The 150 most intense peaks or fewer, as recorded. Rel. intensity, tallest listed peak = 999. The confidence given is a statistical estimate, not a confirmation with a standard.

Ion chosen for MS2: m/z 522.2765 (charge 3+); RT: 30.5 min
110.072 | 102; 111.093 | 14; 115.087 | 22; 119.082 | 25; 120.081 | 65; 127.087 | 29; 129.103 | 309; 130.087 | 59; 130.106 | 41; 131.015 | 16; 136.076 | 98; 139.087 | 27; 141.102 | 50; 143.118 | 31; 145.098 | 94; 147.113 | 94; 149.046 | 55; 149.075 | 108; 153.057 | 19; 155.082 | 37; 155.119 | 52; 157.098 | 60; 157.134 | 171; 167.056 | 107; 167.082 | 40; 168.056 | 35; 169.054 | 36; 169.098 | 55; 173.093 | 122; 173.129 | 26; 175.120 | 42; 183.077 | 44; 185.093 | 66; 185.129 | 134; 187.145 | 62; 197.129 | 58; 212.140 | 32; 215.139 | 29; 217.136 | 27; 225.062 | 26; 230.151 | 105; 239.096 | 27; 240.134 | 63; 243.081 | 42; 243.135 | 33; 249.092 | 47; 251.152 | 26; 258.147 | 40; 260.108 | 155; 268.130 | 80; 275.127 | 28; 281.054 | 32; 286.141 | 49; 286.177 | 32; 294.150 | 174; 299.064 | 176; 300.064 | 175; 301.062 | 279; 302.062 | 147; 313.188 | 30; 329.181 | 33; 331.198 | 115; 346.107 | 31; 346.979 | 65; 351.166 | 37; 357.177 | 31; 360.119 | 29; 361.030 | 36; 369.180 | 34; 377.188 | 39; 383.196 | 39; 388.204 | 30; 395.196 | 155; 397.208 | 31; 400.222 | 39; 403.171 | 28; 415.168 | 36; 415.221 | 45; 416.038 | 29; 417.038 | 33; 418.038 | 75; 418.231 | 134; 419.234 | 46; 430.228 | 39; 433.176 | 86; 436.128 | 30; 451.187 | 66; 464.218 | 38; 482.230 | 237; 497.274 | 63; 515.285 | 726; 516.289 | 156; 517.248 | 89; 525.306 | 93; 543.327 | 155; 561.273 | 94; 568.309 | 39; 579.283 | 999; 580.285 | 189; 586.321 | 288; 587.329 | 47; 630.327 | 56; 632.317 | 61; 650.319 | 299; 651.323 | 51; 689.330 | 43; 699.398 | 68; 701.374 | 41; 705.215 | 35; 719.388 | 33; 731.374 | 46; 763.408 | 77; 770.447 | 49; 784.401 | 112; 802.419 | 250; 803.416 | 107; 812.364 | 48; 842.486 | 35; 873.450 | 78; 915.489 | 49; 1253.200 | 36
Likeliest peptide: MQKEITALAPSTM[Oxidation]K - 99%
Theoretical neutral mass: 1563.8001 Da
Precursor mass error: +4.9 ppm
Intensity explained: 56%
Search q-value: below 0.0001
Neutral mass: 1563.808 Da
Interpreted peaks: y(1)+ (147.113), y(2)+ (294.150), y(3)+ (395.196), y(4)+ (482.230), y(5)+ (579.283), y(6)+ (650.319), y(7)+ (763.408), b(2)+ (260.108), b(3)+ (388.204), b(4)+ (517.248), b(5)+ (630.327), b(6)+ (731.374), b(7)+ (802.419), b(8)+ (915.489), y(1)-H2O+ (129.103), y(1)-NH3+ (130.087), y(2)-CH4SO+ (230.151), y(3)-CH4SO+ (331.198), y(3)-H2O+ (377.188), y(4)-CH4SO+ (418.231), y(4)-H2O+ (464.218), y(5)-CH4SO+ (515.285), y(5)-H2O+ (561.273), y(6)-CH4SO+ (586.321), y(6)-H2O+ (632.317), y(8)-CH4SO+ (770.447), b(2)-NH3+ (243.081), b(7)-H2O+ (784.401), int(PST-H2O) (268.130), int(PST) (286.141), int(ITA) (286.177), int(APST) (357.177), int(EITA) (415.221), int(PSTM[Oxidation]) (433.176), y(1)-H2O+ iso1 (130.106), y(4)-CH4SO+ iso1 (419.234), y(5)-CH4SO+ iso1 (516.289), y(5)+ iso1 (580.285), y(6)-CH4SO+ iso1 (587.329), y(6)+ iso1 (651.323), b(7)+ iso1 (803.416)

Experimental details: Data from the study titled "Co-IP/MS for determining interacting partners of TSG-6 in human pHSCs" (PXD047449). The sample under study is from Homo sapiens. Sample conditions: material: primary hepatic stellate cells; treatment: recombinant His-tagged TSG-6; time: 2 h; extract: anti-His tag co-immunoprecipitation. Proteolytic enzyme: trypsin. Fragmentation by HCD; spectra measured on Orbitrap Fusion.